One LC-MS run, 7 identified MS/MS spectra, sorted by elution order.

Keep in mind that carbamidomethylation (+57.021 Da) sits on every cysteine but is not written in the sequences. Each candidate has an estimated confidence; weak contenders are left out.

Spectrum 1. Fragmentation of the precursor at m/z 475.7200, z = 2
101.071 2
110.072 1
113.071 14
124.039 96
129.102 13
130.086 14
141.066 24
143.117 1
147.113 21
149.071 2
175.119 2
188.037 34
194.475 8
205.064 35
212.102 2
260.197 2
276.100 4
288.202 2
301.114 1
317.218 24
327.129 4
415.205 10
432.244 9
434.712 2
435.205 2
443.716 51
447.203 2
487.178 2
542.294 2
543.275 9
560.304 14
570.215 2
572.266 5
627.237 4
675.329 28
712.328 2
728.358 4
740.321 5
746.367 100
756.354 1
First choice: GM[Oxidation]ADQDGLK (prob. 0.90)
PTMs: oxidation on M2 | Chemical formula: C37H63N11O16S | Error: +8.4 ppm | Cleavages seen: 8 of 8 | Source protein: Inter-alpha-trypsin inhibitor heavy chain H1 (ITIH1, P19827) | Residues the ladder does not order: none
Annotation: 101.071 -> imm(Q); 129.102 -> y1-H2O; 130.086 -> y1-NH3; 141.066 -> b2-CH4SO; 147.113 -> y1; 205.064 -> b2; 212.102 -> b3-CH4SO; 260.197 -> y2; 276.100 -> b3; 301.114 -> internal QDG; 317.218 -> y3; 327.129 -> b4-CH4SO; 415.205 -> y8-CH4SO 2+; 432.244 -> y4; 443.716 -> prec-CH4SO 2+; 447.203 -> y8 2+; 542.294 -> y5-H2O; 543.275 -> y5-NH3; 560.304 -> y5; 570.215 -> b6-CH4SO; 627.237 -> b7-CH4SO; 675.329 -> y6; 728.358 -> y7-H2O; 740.321 -> b8-CH4SO; 746.367 -> y7

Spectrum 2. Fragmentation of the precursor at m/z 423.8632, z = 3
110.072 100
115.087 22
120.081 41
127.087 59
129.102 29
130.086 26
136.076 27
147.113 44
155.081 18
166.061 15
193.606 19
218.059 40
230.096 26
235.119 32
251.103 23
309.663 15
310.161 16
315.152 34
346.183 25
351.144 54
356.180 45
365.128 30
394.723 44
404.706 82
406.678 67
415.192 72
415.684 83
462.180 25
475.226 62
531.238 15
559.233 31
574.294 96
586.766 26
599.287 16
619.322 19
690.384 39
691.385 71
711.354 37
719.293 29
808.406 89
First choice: PCGFPHVENGR (prob. 0.98)
PTMs: only the fixed ones | Chemical formula: C54H80N18O16S | Error: -3.4 ppm | Cleavages seen: 6 of 10 | Source protein: Coagulation factor XIII B chain (F13B, P05160) | Residues the ladder does not order: C2-F4, N9-R11
Annotation: 110.072 -> imm(H); 120.081 -> imm(F); 218.059 -> internal CG; 230.096 -> a2; 235.119 -> internal PH; 346.183 -> y3; 356.180 -> y6 2+; 365.128 -> internal CGF; 404.706 -> y7 2+; 462.180 -> b4; 475.226 -> y4; 531.238 -> a5; 559.233 -> b5; 574.294 -> y5; 586.766 -> y10 2+; 711.354 -> y6; 808.406 -> y7

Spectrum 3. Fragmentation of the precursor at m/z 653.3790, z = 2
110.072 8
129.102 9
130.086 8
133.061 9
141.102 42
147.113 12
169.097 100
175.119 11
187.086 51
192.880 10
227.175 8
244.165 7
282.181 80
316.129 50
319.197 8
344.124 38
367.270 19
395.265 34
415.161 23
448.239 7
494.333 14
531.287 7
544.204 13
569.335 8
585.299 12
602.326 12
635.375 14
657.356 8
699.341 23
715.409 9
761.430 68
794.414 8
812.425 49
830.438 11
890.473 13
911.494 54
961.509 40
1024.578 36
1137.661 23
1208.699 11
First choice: PALLVLNHETAK (prob. 0.99)
PTMs: none | Chemical formula: C59H100N16O17 | Error: -1.4 ppm | Cleavages seen: 10 of 11 | Source protein: Cholesteryl ester transfer protein (CETP, P11597) | Residues the ladder does not order: T10-A11
Annotation: 110.072 -> imm(H); 129.102 -> y1-H2O; 130.086 -> y1-NH3; 141.102 -> a2; 147.113 -> y1; 169.097 -> b2; 227.175 -> internal LL; 282.181 -> b3; 319.197 -> y3; 367.270 -> a4; 395.265 -> b4; 448.239 -> y4; 494.333 -> b5; 569.335 -> y10 2+; 585.299 -> y5; 699.341 -> y6; 794.414 -> y7-H2O; 812.425 -> y7; 911.494 -> y8; 1024.578 -> y9; 1137.661 -> y10; 1208.699 -> y11

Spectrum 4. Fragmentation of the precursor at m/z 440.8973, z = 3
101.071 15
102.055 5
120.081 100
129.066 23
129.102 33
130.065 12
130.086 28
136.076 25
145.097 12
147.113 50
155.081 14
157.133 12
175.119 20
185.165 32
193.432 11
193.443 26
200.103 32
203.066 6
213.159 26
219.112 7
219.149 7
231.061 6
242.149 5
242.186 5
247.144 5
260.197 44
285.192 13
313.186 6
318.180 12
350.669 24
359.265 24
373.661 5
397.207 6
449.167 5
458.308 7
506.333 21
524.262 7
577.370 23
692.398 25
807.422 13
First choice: AGALNSN[Deamidated]DAFVLK (prob. 0.90); AGALN[Deamidated]SNDAFVLK (prob. 0.10)
PTMs: deamidation on N7 | Chemical formula: C58H93N15O20 | Error: -1.6 ppm | Cleavages seen: 10 of 12 | Source protein: Gelsolin (GSN, P06396) | Residues the ladder does not order: A1-G2, N5-S6
Annotation under the best match: 101.071 -> a2; 120.081 -> imm(F); 129.066 -> b2; 129.102 -> y1-H2O; 130.086 -> y1-NH3; 147.113 -> y1; 185.165 -> internal VL-CO; 200.103 -> b3; 203.066 -> internal SN[Deamidated]; 213.159 -> internal VL; 219.112 -> internal AF; 219.149 -> internal FV-CO; 231.061 -> internal N[Deamidated]D; 242.149 -> internal GAL; 242.186 -> y2-H2O; 247.144 -> internal FV; 260.197 -> y2; 285.192 -> a4; 313.186 -> b4; 318.180 -> internal AFV; 359.265 -> y3; 449.167 -> internal N[Deamidated]DAF; 506.333 -> y4; 577.370 -> y5; 692.398 -> y6; 807.422 -> y7

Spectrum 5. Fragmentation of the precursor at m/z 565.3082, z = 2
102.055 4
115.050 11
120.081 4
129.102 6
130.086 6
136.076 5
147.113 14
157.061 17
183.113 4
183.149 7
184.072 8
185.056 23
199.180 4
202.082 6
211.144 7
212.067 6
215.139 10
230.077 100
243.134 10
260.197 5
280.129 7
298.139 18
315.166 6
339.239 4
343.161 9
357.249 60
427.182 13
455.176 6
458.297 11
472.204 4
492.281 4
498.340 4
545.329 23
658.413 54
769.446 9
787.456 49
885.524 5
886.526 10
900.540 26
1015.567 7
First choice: NN[Deamidated]LELSTPLK (prob. 0.95); N[Deamidated]NLELSTPLK (prob. 0.05)
PTMs: deamidation on N2 | Chemical formula: C49H84N12O18 | Error: -0.7 ppm | Cleavages seen: 9 of 9 | Source protein: Vitamin K-dependent protein S (PROS1, P07225) | Residues the ladder does not order: none
Annotation under the best match: 102.055 -> imm(E); 129.102 -> y1-H2O; 130.086 -> y1-NH3; 147.113 -> y1; 183.149 -> internal PL-CO; 202.082 -> a2; 211.144 -> internal PL; 212.067 -> b2-H2O; 215.139 -> internal LE-CO; 230.077 -> b2; 243.134 -> internal LE; 260.197 -> y2; 315.166 -> a3; 339.239 -> y3-H2O; 343.161 -> b3; 357.249 -> y3; 455.176 -> b4-NH3; 458.297 -> y4; 472.204 -> b4; 545.329 -> y5; 658.413 -> y6; 769.446 -> y7-H2O; 787.456 -> y7; 900.540 -> y8; 1015.567 -> y9

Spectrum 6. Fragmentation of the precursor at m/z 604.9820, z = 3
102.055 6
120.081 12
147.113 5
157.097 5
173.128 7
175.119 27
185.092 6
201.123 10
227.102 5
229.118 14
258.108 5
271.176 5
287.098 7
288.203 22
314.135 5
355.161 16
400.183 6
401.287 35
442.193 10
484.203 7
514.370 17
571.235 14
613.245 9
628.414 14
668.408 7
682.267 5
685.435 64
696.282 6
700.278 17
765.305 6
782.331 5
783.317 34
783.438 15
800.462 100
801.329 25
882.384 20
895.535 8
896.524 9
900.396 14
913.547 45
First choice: SPEQQ[Deamidated]ETVLDGNLIIR (prob. 0.95)
PTMs: deamidation on Q5 | Chemical formula: C77H129N21O29 | Error: -1.3 ppm | Cleavages seen: 14 of 15 | Source protein: Inter-alpha-trypsin inhibitor heavy chain H4 (ITIH4, Q14624) | Residues the ladder does not order: S1-P2
Annotation: 102.055 -> imm(E); 157.097 -> a2; 173.128 -> internal TV-CO; 175.119 -> y1; 185.092 -> b2; 201.123 -> internal TV; 227.102 -> internal PE; 229.118 -> internal LD; 258.108 -> internal EQ; 271.176 -> y2-NH3; 287.098 -> internal DGN; 288.203 -> y2; 314.135 -> b3; 355.161 -> internal PEQ; 400.183 -> internal LDGN; 401.287 -> y3; 442.193 -> b4; 484.203 -> internal PEQQ[Deamidated]; 514.370 -> y4; 571.235 -> b5; 613.245 -> internal PEQQ[Deamidated]E; 628.414 -> y5; 668.408 -> y6-NH3; 682.267 -> b6-H2O; 685.435 -> y6; 700.278 -> b6; 783.317 -> b7-H2O; 783.438 -> y7-NH3; 800.462 -> y7; 801.329 -> b7; 882.384 -> b8-H2O; 895.535 -> y8-H2O; 896.524 -> y8-NH3; 900.396 -> b8; 913.547 -> y8

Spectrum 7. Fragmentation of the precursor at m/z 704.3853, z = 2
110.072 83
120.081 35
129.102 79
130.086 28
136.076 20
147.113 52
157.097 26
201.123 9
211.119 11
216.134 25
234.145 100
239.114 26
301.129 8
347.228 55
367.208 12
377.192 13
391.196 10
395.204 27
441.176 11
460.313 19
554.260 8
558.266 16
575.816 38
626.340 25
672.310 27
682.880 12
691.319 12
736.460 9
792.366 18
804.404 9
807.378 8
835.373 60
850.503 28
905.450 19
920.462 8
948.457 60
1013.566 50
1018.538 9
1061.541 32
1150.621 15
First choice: [Carbamyl]-ITHYNYLILSK (prob. 0.99)
PTMs: carbamylation on the N-terminus | Chemical formula: C66H102N16O18 | Error: +0.2 ppm | Cleavages seen: 10 of 10 | Source protein: Complement C5 (C5, P01031) | Residues the ladder does not order: none
Annotation: 110.072 -> imm(H); 129.102 -> a1; 130.086 -> y1-NH3; 136.076 -> imm(Y); 147.113 -> y1; 157.097 -> b1; 201.123 -> internal LS; 211.119 -> internal TH-CO; 216.134 -> y2-H2O; 234.145 -> y2; 239.114 -> internal TH; 301.129 -> internal HY; 347.228 -> y3; 367.208 -> a3; 377.192 -> b3-H2O; 391.196 -> internal NYL; 395.204 -> b3; 441.176 -> internal YNY; 460.313 -> y4; 554.260 -> internal YNYL; 558.266 -> b4; 575.816 -> y9 2+; 626.340 -> y10 2+; 672.310 -> b5; 736.460 -> y6; 807.378 -> a6; 835.373 -> b6; 850.503 -> y7; 920.462 -> a7; 948.457 -> b7; 1013.566 -> y8; 1061.541 -> b8; 1150.621 -> y9

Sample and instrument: Organism(s): Homo sapiens. Conditions of this sample: extract: depleted plasma, basic reversed-phase peptide fraction; fraction: 6. For digestion, trypsin was used. Ions fragmented via HCD.